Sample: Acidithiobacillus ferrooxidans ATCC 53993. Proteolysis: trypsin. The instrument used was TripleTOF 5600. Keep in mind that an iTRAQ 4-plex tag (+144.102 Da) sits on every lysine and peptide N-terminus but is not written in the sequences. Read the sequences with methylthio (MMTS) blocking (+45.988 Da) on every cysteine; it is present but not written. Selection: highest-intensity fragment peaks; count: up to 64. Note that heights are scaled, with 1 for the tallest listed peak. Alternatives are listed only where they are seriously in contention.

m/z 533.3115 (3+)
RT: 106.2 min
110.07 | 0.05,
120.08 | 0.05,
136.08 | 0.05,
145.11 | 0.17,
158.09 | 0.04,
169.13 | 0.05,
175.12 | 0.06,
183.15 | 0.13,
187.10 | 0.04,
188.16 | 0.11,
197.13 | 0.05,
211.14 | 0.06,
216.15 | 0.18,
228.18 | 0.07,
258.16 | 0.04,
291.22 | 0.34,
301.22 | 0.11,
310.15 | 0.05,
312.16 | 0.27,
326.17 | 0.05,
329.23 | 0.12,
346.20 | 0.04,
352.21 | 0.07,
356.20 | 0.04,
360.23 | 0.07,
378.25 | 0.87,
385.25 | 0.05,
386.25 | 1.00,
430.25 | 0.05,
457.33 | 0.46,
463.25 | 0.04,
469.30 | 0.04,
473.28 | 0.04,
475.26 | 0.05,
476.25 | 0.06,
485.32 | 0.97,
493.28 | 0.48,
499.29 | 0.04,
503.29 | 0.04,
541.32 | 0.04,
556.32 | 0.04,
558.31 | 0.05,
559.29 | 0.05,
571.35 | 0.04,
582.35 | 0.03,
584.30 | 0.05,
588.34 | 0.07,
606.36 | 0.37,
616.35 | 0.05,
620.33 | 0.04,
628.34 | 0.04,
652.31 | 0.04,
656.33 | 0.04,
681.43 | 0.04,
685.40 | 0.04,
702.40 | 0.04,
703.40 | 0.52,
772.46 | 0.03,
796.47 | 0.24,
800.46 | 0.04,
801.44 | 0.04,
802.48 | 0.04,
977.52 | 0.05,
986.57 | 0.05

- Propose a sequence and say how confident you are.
  ALGVPVDVPLDSK [99%]

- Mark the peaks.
  145.11 (whole tag); 183.15 (internal PL-CO); 197.13 (internal VP); 211.14 (internal PL); 216.15 (b1); 291.22 (y1); 312.16 (internal PVD); 326.17 (internal PLD); 329.23 (b2); 352.21 (y5^2+); 360.23 (y2-H2O); 378.25 (y2); 386.25 (b3); 457.33 (a4); 475.26 (y3-H2O); 476.25 (y3-NH3); 485.32 (b4); 493.28 (y3); 588.34 (y4-H2O); 606.36 (y4); 681.43 (b6); 685.40 (y5-H2O); 703.40 (y5); 796.47 (b7); 802.48 (y6)

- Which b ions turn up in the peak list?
  b1, b2, b3, b4, b6 and b7.

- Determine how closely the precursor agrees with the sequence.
  Calculation gives m/z 533.3183, hence an error of -12.7 ppm.

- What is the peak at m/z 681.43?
  m/z 681.43 is identified as b6, representing the first 6 residues (ALGVPV), charge 1+.

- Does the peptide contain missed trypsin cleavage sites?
  Count: 0.